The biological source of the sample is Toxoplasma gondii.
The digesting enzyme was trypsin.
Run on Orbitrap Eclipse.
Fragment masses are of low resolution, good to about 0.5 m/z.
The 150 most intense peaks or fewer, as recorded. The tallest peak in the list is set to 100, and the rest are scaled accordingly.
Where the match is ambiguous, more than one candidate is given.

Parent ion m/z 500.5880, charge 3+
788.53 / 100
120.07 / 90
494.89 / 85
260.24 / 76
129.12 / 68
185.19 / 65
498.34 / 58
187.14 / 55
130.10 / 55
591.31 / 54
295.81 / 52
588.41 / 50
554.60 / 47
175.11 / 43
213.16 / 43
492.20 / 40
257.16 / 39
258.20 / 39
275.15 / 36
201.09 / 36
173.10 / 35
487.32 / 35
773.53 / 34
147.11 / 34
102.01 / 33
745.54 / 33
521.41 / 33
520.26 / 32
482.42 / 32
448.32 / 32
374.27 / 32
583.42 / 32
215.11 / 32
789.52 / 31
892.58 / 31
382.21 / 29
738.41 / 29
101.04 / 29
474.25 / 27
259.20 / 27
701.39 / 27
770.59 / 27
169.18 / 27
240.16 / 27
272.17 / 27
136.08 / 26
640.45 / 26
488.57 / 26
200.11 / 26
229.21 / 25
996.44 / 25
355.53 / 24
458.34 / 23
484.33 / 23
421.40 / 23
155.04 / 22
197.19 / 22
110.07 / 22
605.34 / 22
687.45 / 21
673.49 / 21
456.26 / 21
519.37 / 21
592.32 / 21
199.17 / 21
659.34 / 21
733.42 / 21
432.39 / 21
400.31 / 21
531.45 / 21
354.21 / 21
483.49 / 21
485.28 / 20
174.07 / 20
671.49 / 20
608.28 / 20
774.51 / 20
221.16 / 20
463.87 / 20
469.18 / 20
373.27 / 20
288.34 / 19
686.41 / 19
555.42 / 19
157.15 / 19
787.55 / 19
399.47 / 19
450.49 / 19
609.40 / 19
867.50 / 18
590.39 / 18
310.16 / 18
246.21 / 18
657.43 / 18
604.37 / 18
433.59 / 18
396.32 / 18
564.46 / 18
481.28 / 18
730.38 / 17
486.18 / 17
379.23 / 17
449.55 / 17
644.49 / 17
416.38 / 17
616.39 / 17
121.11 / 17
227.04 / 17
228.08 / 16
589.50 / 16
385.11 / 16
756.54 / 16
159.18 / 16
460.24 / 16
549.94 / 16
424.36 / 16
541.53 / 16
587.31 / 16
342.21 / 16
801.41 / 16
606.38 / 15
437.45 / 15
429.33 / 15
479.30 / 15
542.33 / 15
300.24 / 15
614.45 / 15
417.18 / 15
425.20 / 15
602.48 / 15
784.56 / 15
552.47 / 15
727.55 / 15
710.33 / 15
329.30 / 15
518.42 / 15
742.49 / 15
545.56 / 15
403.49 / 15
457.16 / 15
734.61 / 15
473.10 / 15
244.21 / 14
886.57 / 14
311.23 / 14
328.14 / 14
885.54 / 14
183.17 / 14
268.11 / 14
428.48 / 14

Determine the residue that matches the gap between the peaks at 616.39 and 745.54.
Subtraction gives 129.15, which matches the residue mass of glutamate (E) (129.04).

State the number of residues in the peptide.
Peptide length = 13 residues.

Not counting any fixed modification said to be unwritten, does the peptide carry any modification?
No, there is none to report.

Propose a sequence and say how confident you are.
QGVDHAFEELVQK
Conf.: 0.99

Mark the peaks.
101.04: a1, 110.07: Imm-H, 120.07: Imm-F, 129.12: y1-H2O, 147.11: y1, 257.16: a3 or y2-H2O, 275.15: y2, 373.27: y6++, 374.27: y3, 482.42: y8++, 487.32: y4, 494.89: parent-H2O+++, 608.28: b6 or y10++, 616.39: y5, 686.41: y12++, 745.54: y6, 892.58: y7

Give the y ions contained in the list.
y1, y2, y3, y4, y5, y6, y7, y8 and y12.

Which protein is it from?
Rab18/RabC-family small GTPase (TGME49_313190, A0A125YME8), residues 162 to 174.

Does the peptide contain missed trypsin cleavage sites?
Zero missed sites.